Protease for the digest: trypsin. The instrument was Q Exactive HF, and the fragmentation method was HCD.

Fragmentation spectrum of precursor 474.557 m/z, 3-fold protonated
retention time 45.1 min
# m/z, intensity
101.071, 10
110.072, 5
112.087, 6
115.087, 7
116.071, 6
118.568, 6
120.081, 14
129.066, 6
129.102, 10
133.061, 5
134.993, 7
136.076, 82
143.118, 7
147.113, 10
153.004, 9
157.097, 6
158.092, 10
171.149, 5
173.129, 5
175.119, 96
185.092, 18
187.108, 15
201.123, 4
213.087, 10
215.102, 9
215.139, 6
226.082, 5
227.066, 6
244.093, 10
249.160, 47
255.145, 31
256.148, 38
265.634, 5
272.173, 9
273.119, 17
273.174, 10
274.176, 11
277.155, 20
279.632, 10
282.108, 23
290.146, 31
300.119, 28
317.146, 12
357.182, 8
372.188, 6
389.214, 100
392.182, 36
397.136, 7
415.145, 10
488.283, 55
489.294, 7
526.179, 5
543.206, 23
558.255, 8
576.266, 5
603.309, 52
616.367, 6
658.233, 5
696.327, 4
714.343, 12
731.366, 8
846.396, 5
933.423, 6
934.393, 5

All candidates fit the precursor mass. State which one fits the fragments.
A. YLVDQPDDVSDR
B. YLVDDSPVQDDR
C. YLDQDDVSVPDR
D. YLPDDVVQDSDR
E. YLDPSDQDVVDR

E
Series b and y, matched ions: 3 for A, 3 for B, 4 for C, 4 for D and 11 for E.

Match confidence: 99%
Annotation: immonium Q (101.071), immonium R-NH3 (112.087), immonium Y (136.076), int PS-CO (157.097), y1-NH3 (158.092), y1 (175.119), int PS (185.092), int DV-CO (187.108), int DP (213.087), int DV (215.102), int DQ (244.093), a2 (249.160), y2-NH3 (273.119), b2 (277.155), int DPS-H2O (282.108), y2 (290.146), int DPS (300.119), y6-H2O^2 (357.182), y3-NH3 (372.188), y3 (389.214), b3 (392.182), int DPSD (415.145), y4 (488.283), int PSDQD (543.206), b5-H2O (558.255), b5 (576.266), y5 (603.309), y6-NH3 (714.343), y6 (731.366), y7 (846.396), y8 (933.423)